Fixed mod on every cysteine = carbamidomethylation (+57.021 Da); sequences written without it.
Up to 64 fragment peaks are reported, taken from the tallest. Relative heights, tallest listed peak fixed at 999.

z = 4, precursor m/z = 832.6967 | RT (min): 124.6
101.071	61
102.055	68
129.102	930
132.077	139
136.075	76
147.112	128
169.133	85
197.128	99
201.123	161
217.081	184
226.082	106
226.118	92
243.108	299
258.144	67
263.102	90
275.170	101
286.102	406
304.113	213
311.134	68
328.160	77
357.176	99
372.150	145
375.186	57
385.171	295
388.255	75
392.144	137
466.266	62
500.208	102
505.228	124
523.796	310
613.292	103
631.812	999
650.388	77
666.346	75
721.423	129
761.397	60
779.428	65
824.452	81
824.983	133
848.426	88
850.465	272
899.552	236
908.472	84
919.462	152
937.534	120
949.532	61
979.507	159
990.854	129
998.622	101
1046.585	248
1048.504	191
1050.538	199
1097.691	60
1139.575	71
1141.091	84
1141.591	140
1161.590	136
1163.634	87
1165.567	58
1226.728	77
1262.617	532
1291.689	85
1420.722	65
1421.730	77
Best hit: DIKPQLELIEDEEKLKETEPVEAYVIQK with an M+1 precursor
Reliability: highly likely, 90%
Mods: none
Molecular formula: C149H244N34O51
Monoisotopic mass: 3325.7545 Da
Intensity explained: 34%
Bond coverage: 12 of 27
Source protein: Microtubule-associated protein 1B (MAP1B, P46821)
Residues: 853-880
Organism: Homo sapiens
Observed mass: 3326.758 Da (M+1 peak)
Peak annotations:
147.11 y1 +K
275.17 y2 +Q
388.26 y3 +I
650.39 y5 +YV
721.42 y6 +A
850.47 y7 +E
949.53 y8 +V
1046.59 y9 +P
523.80 y9 2+
990.85 y25 3+
824.45 b7
937.53 b8 +L
1141.09 b19 2+
1420.72 b24 2+
129.10 y1-H2O
258.14 y2-NH3
466.27 y8-H2O 2+
201.12 a2
101.07 immonium Q
102.06 immonium E
136.08 immonium Y
1141.59 b19 2+ iso1

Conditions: Sampled organism(s): Homo sapiens. Conditions of this sample: method: strong cation exchange fractionation; extract: strong cation exchange peptide fraction; fraction: SCX fraction 4. The peptides result from digestion with trypsin. Tandem mass spectra were obtained by HCD.